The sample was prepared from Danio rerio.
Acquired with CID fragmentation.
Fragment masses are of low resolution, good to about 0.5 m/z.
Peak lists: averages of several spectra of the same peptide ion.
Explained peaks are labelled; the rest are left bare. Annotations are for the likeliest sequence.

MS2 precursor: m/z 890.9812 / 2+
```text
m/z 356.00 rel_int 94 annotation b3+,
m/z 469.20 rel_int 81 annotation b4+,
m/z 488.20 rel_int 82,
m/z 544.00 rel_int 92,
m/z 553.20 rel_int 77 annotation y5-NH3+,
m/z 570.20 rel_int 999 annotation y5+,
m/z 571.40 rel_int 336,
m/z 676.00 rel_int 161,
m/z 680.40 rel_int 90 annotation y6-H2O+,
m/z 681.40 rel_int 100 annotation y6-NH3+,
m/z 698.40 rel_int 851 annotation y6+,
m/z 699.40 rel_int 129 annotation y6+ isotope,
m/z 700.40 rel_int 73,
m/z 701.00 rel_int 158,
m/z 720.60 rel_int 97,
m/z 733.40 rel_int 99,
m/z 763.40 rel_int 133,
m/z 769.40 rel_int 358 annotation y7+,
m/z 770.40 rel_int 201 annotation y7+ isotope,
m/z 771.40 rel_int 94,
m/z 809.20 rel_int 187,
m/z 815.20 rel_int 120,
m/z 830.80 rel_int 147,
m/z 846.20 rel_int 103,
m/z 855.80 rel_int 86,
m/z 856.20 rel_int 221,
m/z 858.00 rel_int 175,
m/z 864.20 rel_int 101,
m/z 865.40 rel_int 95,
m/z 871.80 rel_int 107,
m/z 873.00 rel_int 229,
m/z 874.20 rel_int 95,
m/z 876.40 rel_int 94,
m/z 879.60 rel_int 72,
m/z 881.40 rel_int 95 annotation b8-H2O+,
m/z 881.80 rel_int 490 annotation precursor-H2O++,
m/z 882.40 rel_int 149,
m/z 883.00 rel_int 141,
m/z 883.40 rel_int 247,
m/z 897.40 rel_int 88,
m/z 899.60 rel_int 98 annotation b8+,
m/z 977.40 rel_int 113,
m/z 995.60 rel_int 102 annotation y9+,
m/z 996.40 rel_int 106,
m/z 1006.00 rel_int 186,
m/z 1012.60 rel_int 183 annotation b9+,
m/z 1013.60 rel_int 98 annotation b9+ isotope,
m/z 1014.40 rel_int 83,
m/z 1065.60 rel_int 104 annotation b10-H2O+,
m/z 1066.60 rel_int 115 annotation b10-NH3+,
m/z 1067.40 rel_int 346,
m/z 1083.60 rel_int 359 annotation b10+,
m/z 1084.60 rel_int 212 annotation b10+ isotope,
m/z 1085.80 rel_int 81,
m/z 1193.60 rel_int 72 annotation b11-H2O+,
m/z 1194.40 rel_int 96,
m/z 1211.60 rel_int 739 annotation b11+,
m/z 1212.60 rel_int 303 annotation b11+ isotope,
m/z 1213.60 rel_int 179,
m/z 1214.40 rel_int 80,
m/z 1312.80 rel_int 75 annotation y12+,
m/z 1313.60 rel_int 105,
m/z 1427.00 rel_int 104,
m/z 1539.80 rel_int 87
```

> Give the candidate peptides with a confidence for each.
NQIISDDILAQPNAIR
How sure: very strong

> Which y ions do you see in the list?
y5, y6, y7, y9 and y12.

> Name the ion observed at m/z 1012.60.
Ion: b9+. m/z: 1012.60. Corresponds to the first 9 residues (NQIISDDIL), charge 1+.

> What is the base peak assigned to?
m/z 570.20 is y5+: the last 5 residues (PNAIR), charge 1+.